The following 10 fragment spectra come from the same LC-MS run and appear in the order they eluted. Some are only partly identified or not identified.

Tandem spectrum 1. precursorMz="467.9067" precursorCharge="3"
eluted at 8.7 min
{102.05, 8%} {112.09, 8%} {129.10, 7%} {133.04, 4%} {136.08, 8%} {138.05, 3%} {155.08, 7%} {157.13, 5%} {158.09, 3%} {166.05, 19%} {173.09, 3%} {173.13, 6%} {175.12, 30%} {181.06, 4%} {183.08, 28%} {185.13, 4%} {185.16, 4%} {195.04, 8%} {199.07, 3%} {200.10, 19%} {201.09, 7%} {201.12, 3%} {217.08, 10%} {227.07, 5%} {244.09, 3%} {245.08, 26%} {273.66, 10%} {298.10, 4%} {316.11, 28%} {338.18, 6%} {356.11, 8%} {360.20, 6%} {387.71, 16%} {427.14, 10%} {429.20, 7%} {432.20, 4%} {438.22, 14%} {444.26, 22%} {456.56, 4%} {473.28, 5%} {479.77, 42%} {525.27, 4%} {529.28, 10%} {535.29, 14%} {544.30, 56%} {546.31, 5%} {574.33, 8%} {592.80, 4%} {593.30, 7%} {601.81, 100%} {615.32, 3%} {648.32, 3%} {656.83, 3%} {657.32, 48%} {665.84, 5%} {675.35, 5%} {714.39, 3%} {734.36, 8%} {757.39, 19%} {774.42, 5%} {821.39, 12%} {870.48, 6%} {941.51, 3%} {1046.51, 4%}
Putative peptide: AQDEALVETNRR
Estimated confidence: 75%
Measured neutral mass: 1400.698 Da
Labelled peaks:
  102.05 imm. E
  112.09 imm. R-17
  157.13 int(AL-28)
  158.09 y1-17
  173.09 int(EA-28)
  175.12 y1
  183.08 b2-17
  185.13 int(AL)
  200.10 b2
  201.09 int(EA)
  217.08 int(DE-28)
  227.07 int(DE-18)
  244.09 int(QD)
  245.08 int(DE)
  273.66 y4^2
  298.10 b3-17
  316.11 int(DEA)
  338.18 y5^2
  387.71 y6^2
  427.14 b4-17
  429.20 int(DEAL)
  444.26 y7^2
  479.77 y8^2
  529.28 y4-17
  535.29 y9-18^2
  544.30 y9^2
  546.31 y4
  592.80 y10-18^2
  593.30 y10-17^2
  601.81 y10^2
  656.83 y11-18^2
  657.32 y11-17^2
  665.84 y11^2
  675.35 y5
  757.39 y6-17
  774.42 y6
  870.48 y7-17
  941.51 y8-17

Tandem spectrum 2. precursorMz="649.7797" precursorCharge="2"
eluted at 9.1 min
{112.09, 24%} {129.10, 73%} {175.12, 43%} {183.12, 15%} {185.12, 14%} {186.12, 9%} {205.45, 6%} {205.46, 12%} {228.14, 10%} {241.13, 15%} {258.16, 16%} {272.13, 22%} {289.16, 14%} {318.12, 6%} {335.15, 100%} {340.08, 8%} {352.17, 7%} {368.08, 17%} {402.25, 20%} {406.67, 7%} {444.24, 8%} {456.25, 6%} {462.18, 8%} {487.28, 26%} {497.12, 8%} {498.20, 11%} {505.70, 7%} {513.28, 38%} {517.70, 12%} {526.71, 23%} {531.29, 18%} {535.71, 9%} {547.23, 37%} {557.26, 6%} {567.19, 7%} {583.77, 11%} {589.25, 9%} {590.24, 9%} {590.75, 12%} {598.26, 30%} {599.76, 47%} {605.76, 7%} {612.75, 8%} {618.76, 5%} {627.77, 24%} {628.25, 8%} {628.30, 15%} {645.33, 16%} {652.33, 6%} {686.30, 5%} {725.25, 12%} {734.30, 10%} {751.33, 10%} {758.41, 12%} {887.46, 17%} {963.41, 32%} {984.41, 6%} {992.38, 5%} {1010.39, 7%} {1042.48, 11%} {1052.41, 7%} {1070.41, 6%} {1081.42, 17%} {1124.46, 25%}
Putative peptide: TKEEINELNR, carrying an iron(III) ion in place of three protons (+52.911 Da) at an undetermined site
Estimated confidence: 75%
Next best: KTEEINELNR with an iron(III) ion in place of three protons (+52.911 Da); the site is not settled 10%
The order of two neighbouring residues is in doubt.
Measured neutral mass: 1297.545 Da
Labelled peaks (first sequence):
  112.09 imm. R-17
  175.12 y1
  272.13 y2-17
  289.16 y2
  402.25 y3
  444.24 y7^2
  505.70 b8^2
  513.28 y4-18
  531.29 y4
  628.30 y5-17
  645.33 y5
  758.41 y6
  887.46 y7
  992.38 b8-18

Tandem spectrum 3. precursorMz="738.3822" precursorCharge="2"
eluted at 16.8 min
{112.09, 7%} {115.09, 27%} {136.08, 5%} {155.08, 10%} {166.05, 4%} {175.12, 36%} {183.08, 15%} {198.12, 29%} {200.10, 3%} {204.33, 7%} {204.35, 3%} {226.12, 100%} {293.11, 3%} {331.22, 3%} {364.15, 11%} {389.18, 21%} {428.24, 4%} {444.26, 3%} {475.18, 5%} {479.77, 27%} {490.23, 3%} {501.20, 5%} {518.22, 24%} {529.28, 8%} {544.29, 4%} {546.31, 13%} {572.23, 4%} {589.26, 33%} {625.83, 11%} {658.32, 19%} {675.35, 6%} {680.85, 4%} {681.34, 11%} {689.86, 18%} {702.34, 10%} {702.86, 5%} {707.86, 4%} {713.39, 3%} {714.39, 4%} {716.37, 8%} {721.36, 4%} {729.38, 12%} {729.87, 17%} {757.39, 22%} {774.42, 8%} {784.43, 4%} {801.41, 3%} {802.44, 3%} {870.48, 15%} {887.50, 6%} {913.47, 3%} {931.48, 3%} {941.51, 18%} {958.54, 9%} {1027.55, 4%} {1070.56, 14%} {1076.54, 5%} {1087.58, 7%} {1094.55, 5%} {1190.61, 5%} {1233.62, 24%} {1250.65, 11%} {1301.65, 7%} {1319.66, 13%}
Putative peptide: (+26.02)-AQYEALVETNRR
Estimated confidence: 85%
Error: -2.0 ppm | Measured neutral mass: 1474.750 Da
Labelled peaks:
  112.09 imm. R-17
  136.08 imm. Y
  175.12 y1
  198.12 a2
  226.12 b2
  293.11 int(YE)
  331.22 y2
  364.15 int(YEA)
  389.18 b3
  428.24 y3-17
  444.26 y7^2
  479.77 y8^2
  490.23 a4
  501.20 b4-17
  518.22 b4
  529.28 y4-17
  544.29 y9^2
  546.31 y4
  572.23 b5-17
  589.26 b5
  625.83 y10^2
  658.32 y5-17
  675.35 y5
  680.85 y11-18^2
  681.34 y11-17^2
  689.86 y11^2
  702.34 b6
  729.38 p-18^2
  729.87 p-17^2
  757.39 y6-17
  774.42 y6
  801.41 b7
  870.48 y7-17
  887.50 y7
  941.51 y8-17
  958.54 y8
  1070.56 y9-17
  1087.58 y9
  1233.62 y10-17
  1250.65 y10
  1301.65 b11

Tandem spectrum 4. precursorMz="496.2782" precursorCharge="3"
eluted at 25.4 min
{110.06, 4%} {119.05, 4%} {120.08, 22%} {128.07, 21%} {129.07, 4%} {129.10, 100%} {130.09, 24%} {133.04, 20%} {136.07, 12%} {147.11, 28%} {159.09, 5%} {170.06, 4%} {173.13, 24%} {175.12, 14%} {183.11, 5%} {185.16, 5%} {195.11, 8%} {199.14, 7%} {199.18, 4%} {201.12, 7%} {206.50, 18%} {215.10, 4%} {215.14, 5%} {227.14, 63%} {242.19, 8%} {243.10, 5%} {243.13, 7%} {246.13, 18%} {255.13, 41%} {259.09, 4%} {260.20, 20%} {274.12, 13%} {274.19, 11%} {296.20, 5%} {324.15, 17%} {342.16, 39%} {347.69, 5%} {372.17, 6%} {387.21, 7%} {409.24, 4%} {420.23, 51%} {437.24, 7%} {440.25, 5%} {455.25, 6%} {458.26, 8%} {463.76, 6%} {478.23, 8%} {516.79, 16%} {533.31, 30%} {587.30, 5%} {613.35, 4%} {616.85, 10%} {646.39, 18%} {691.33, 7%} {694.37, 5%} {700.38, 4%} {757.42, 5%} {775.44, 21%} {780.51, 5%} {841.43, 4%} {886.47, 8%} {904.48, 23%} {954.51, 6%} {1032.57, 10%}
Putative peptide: (+26.02)-VESLKEELIC(+57.02)LK
Estimated confidence: 45%
Next best: (+26.02)-VESLKEELLC(+57.02)LK 45%
Mass alone cannot separate the I and L versions.
Measured neutral mass: 1485.813 Da
Labelled peaks (first sequence):
  129.10 y1-18
  130.09 y1-17
  133.04 imm. C(cam)
  147.11 y1
  173.13 int(SL-28)
  183.11 int(SL-18)
  201.12 int(SL)
  215.14 int(EL-28)
  227.14 a2
  242.19 y2-18
  243.13 int(EL)
  246.13 int(IC(+57.02)-28)
  255.13 b2
  259.09 int(EE)
  260.20 y2
  274.12 int(IC(+57.02))
  324.15 b3-18
  342.16 b3
  347.69 b6-18^2
  372.17 int(EEL)
  387.21 int(LIC(+57.02))
  420.23 y3
  437.24 b4-18
  455.25 b4
  458.26 int(ESLK)
  516.79 y8^2
  533.31 y4
  616.85 y10^2
  646.39 y5
  694.37 b6-18
  757.42 y6-18
  775.44 y6
  841.43 b7
  886.47 y7-18
  904.48 y7
  954.51 b8
  1032.57 y8

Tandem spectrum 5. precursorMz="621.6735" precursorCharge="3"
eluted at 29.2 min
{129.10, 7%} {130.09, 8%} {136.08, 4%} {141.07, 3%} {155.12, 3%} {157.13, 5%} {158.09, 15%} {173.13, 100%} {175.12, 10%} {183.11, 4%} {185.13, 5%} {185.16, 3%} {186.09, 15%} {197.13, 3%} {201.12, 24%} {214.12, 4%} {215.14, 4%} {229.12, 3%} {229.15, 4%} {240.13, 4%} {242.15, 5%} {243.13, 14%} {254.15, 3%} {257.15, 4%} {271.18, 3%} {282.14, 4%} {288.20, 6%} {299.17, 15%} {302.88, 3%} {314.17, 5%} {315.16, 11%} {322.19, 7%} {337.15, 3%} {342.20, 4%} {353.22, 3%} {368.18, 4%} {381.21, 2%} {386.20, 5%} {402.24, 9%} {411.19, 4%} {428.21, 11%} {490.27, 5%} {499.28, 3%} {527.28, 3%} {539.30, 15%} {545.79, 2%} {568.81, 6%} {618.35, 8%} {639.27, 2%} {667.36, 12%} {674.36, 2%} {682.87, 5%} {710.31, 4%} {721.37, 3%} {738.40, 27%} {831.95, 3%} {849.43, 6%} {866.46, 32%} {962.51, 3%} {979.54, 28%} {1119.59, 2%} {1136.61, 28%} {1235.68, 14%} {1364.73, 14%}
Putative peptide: TVNALEIE(+14.02)LQAQHNLR
Estimated confidence: 85%
Molecular formula: C80H135N25O26 | Error: -1.3 ppm | Measured neutral mass: 1861.999 Da
Labelled peaks:
  157.13 int(AL-28)
  158.09 y1-17
  173.13 a2
  175.12 y1
  183.11 b2-18
  185.13 int(AL)
  186.09 int(NA)
  201.12 b2
  214.12 int(VN)
  215.14 int(LE-28)
  229.15 int(IE(+14.02)-28)
  242.15 int(LQ)
  243.13 int(LE)
  257.15 int(IE(+14.02))
  271.18 y2-17
  288.20 y2
  299.17 int(NAL)
  314.17 int(ALE)
  315.16 b3
  386.20 b4
  402.24 y3
  428.21 int(NALE)
  490.27 y8^2
  499.28 int(LEIE(+14.02))
  539.30 y4
  618.35 y10^2
  667.36 y5
  674.36 y11-17^2
  682.87 y11^2
  721.37 y6-17
  738.40 y6
  831.95 y14^2
  849.43 y7-17
  866.46 y7
  962.51 y8-17
  979.54 y8
  1235.68 y10
  1364.73 y11

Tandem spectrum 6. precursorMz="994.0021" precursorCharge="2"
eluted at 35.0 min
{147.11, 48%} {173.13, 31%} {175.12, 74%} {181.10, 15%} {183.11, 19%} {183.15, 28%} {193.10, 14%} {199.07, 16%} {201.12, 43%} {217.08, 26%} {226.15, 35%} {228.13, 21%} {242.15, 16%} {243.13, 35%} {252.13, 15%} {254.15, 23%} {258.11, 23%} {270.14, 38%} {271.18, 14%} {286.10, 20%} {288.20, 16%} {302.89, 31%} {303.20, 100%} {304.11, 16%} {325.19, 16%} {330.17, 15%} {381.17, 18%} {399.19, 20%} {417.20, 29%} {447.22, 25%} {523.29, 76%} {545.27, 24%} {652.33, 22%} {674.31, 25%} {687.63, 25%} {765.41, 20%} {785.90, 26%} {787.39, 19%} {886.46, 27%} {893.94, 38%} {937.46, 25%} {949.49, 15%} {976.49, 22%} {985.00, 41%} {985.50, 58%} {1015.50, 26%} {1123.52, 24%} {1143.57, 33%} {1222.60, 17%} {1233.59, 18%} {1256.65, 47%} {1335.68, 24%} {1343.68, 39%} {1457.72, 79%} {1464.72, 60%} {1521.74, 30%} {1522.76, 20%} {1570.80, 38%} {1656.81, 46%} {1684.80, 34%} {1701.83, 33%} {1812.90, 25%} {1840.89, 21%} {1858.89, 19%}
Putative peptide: LSSELNSLQEVLEGYKR and a sodium ion in place of a proton (+21.982 Da), position not fixed by the fragments
Estimated confidence: 90%
Measured neutral mass: 1985.990 Da
Labelled peaks:
  173.13 a2
  175.12 y1
  183.11 b2-18
  199.07 int(SE-18)
  201.12 b2
  217.08 int(SE)
  228.13 int(LN)
  242.15 int(LQ)
  243.13 int(EL)
  270.14 b3-18
  286.10 int(SSE-18)
  304.11 int(SSE)
  330.17 int(SEL)
  399.19 b4-18
  417.20 b4
  765.41 y6
  785.90 y13^2
  893.94 y15^2
  937.46 y16^2
  985.00 p-18^2
  985.50 p-17^2
  1015.50 y8
  1123.52 b10
  1143.57 y9
  1222.60 b11
  1256.65 y10
  1335.68 b12
  1343.68 y11
  1457.72 y12
  1464.72 b13
  1521.74 b14
  1570.80 y13
  1656.81 a15
  1684.80 b15
  1812.90 b16

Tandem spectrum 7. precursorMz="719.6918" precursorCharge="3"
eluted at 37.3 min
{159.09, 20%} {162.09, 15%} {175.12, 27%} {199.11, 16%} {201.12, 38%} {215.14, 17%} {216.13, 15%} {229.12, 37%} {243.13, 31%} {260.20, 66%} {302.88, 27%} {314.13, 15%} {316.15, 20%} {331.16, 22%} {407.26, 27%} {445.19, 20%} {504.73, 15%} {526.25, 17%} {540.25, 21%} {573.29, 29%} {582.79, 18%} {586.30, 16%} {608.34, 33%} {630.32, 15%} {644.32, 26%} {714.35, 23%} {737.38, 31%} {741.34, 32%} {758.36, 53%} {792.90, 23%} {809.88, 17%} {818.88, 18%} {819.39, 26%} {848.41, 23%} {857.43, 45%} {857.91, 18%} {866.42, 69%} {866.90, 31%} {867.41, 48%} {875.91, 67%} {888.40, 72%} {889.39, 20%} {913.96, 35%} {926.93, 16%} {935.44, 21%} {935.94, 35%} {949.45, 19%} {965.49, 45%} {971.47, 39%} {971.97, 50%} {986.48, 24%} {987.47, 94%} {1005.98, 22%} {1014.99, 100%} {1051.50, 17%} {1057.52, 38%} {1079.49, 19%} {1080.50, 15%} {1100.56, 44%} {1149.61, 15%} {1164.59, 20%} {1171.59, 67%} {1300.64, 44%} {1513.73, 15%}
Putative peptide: KSDLEANVEALVEESNFLK plus a sodium ion in place of a proton (+21.982 Da), site not determined
Estimated confidence: 90%
Measured neutral mass: 2156.054 Da
Labelled peaks:
  199.11 b2-17
  201.12 int(DL-28)
  215.14 int(LE-28)
  216.13 b2
  229.12 int(DL)
  243.13 int(LE)
  260.20 y2
  314.13 b3-17
  316.15 int(SDL)
  331.16 b3
  407.26 y3
  445.19 int(SDLE)
  573.29 b5
  586.30 y10^2
  608.34 y5
  644.32 b6
  737.38 y6
  741.34 b7-17
  758.36 b7
  792.90 y14^2
  809.88 b15-18^2
  818.88 b15^2
  819.39 b15^2 M+1
  848.41 y15-18^2
  857.43 b8
  866.90 b16-18^2
  867.41 b16-18^2 M+1
  875.91 b16^2
  888.40 y7
  913.96 y16^2
  949.45 b17^2
  971.47 y17^2
  971.97 y17^2 M+1
  986.48 b9
  987.47 y8
  1005.98 b18^2
  1014.99 y18^2
  1057.52 b10
  1100.56 y9
  1171.59 y10
  1300.64 y11
  1513.73 y13

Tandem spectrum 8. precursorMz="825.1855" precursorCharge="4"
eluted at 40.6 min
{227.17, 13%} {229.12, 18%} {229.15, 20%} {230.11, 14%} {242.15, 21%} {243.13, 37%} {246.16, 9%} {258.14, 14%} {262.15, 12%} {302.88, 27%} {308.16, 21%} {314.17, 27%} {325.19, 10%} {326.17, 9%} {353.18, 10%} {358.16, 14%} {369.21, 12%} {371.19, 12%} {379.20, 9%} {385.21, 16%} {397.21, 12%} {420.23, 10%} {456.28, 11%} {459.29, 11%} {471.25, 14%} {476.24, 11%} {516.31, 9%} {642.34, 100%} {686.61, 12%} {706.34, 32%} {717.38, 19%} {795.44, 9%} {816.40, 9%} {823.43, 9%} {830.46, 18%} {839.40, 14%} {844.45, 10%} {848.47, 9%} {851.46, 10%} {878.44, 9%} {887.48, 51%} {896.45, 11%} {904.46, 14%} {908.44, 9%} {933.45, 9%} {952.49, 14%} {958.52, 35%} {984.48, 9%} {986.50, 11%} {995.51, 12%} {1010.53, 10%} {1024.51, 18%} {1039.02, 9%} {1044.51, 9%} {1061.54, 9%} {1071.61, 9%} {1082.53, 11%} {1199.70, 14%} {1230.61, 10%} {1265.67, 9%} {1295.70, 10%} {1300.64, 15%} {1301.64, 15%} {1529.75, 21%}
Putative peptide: LEGAIAQAEQQGEAALTDAKCKLAGLEEALQK
Estimated confidence: 90%
Molecular formula: C140H237N39O50S | Error: +6.3 ppm | Taxon: Mus musculus | Measured neutral mass: 3296.713 Da
Labelled peaks:
  242.15 int(GAI)
  243.13 b2
  258.14 y2-17
  314.17 int(EAL)
  353.18 b4-18
  371.19 b4
  385.21 int(EAAL)
  459.29 y4
  471.25 y9-17^2
  717.38 y6
  830.46 y7
  887.48 y8
  958.52 y9
  1071.61 y10
  1199.70 y11

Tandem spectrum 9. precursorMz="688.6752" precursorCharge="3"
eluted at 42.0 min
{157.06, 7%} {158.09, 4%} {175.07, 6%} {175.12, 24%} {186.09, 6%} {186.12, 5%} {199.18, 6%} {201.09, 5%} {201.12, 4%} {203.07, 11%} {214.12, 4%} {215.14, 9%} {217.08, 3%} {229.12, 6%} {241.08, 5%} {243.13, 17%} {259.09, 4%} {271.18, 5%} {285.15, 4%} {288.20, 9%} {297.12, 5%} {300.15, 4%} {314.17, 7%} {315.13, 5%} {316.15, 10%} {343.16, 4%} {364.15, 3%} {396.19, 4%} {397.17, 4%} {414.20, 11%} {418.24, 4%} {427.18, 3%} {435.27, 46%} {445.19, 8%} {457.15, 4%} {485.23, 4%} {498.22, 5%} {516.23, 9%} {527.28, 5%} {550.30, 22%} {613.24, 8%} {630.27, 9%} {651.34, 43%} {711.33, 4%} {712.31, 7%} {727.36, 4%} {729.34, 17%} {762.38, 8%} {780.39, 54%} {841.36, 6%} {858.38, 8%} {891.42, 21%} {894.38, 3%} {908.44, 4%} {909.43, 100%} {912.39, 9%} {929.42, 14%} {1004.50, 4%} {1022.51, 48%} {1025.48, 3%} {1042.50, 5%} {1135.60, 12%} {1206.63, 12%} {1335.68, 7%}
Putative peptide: SDLEANVEALIQ(+0.98)ETDFLR
Estimated confidence: 99%
Molecular formula: C89H142N22O34 | Error: -1.0 ppm | Measured neutral mass: 2063.004 Da
Labelled peaks:
  158.09 y1-17
  175.07 a2
  175.12 y1
  186.09 int(AN)
  186.12 int(NV-28)
  201.09 int(EA)
  201.12 int(DL-28)
  203.07 b2
  214.12 int(NV)
  215.14 int(LE-28)
  217.08 int(TD)
  229.12 int(DL)
  241.08 int(Q(+0.98)E-18)
  243.13 int(LE)
  259.09 int(Q(+0.98)E)
  271.18 y2-17
  285.15 int(ANV)
  288.20 y2
  297.12 int(EAN-18)
  300.15 int(VEA)
  314.17 int(LEA)
  315.13 int(EAN)
  316.15 b3
  343.16 int(NVE)
  364.15 int(TDF)
  414.20 int(EANV)
  418.24 y3-17
  427.18 b4-18
  435.27 y3
  445.19 b4
  498.22 b5-18
  516.23 b5
  550.30 y4
  613.24 b6-17
  630.27 b6
  651.34 y5
  711.33 b7-18
  712.31 b7-17
  729.34 b7
  762.38 y6-18
  780.39 y6
  841.36 b8-17
  858.38 b8
  891.42 y7-18
  909.43 y7
  912.39 b9-17
  929.42 b9
  1004.50 y8-18
  1022.51 y8
  1025.48 b10-17
  1042.50 b10
  1135.60 y9
  1206.63 y10
  1335.68 y11

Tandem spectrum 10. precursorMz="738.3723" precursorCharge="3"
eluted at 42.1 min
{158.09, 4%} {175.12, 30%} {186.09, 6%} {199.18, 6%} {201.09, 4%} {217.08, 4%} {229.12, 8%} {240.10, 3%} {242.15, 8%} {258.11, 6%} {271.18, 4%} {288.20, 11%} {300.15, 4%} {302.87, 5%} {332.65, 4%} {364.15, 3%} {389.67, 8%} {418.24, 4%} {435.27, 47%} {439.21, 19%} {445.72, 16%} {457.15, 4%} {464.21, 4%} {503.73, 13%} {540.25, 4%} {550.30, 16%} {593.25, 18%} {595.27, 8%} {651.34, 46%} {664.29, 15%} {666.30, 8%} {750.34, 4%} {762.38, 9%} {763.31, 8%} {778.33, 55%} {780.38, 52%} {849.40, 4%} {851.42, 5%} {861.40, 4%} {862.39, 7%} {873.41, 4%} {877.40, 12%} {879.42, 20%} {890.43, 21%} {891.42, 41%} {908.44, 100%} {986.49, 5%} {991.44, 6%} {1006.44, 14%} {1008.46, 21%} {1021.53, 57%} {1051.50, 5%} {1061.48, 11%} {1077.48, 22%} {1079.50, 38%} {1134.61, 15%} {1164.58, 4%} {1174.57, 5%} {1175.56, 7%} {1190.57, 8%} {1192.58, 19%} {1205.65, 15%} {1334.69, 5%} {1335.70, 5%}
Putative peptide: KSDLEANVEALIQETDFLR with a sodium ion in place of a proton (+21.982 Da); the site is not settled
Estimated confidence: 90%
Measured neutral mass: 2212.095 Da
Labelled peaks:
  158.09 y1-17
  175.12 y1
  186.09 int(AN)
  201.09 int(EA)
  217.08 int(TD)
  229.12 int(DL)
  240.10 int(QE-18)
  242.15 int(IQ)
  258.11 int(QE)
  271.18 y2-17
  288.20 y2
  300.15 int(VEA)
  364.15 int(TDF)
  418.24 y3-17
  435.27 y3
  445.72 y7-18^2
  540.25 b10^2
  550.30 y4
  595.27 b5
  651.34 y5
  666.30 b6
  762.38 y6-18
  780.38 y6
  851.42 a8
  861.40 b8-18
  862.39 b8-17
  879.42 b8
  890.43 y7-18
  891.42 y7-17
  908.44 y7
  991.44 b9-17
  1008.46 b9
  1021.53 y8
  1051.50 a10
  1061.48 b10-18
  1079.50 b10
  1134.61 y9
  1164.58 a11
  1174.57 b11-18
  1192.58 b11
  1205.65 y10
  1334.69 y11
  1335.70 y11 M+1

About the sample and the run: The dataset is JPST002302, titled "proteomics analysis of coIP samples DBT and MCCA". The sample derives from Mus musculus. Experimental condition: genotype: wild type; treatment: anti-MCCA antibody pull-down. Peptides were generated by digestion with trypsin. Instrument: Q Exactive; fragmentation: HCD.